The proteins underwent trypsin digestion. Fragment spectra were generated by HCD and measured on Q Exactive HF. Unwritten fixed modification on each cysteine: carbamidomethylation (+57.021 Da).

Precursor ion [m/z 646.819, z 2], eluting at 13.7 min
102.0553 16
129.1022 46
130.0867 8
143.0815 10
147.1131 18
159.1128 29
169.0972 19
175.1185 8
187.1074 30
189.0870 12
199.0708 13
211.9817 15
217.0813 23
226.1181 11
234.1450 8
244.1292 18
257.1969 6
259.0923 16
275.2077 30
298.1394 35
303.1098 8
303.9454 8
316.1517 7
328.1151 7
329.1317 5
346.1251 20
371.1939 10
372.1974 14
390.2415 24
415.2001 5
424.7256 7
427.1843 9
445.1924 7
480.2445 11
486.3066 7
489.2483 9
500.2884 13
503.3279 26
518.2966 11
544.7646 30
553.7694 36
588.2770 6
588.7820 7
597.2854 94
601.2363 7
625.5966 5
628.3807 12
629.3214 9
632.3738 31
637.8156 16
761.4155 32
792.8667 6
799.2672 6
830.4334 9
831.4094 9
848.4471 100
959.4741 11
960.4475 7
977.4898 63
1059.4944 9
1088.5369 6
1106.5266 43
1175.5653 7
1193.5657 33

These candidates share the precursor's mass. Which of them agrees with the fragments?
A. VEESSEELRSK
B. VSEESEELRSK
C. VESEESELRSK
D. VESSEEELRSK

B, that is, VSEESEELRSK. The counts of b and y ions that match are 12 for A, 18 for B, 14 for C and 12 for D.

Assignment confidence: very strong, 99%
Annotated peaks: 147.11 y1+ | 234.15 y2+ | 390.24 y3+ | 503.33 y4+ | 632.37 y5+ | 761.42 y6+ | 848.45 y7+ | 424.73 y7++ | 977.49 y8+ | 489.25 y8++ | 1106.53 y9+ | 553.77 y9++ | 1193.57 y10+ | 597.29 y10++ | 187.11 b2+ | 316.15 b3+ | 445.19 b4+ | 1059.49 b9+ | 129.10 y1-H2O+ | 130.09 y1-NH3+ | 486.31 y4-NH3+ | 830.43 y7-H2O+ | 959.47 y8-H2O+ | 480.24 y8-H2O++ | 544.76 y9-H2O++ | 588.28 y10-H2O++ | 169.10 b2-H2O+ | 298.14 b3-H2O+ | 427.18 b4-H2O+ | 159.11 a2+ | 637.82 precursor-H2O++ | 189.09 int(SE-CO) | 199.07 int(SE-H2O) | 217.08 int(SE) | 259.09 int(EE) | 328.12 int(SEE-H2O) | 346.13 int(SEE) | 102.06 E immonium | 588.78 y10-H2O++ isotope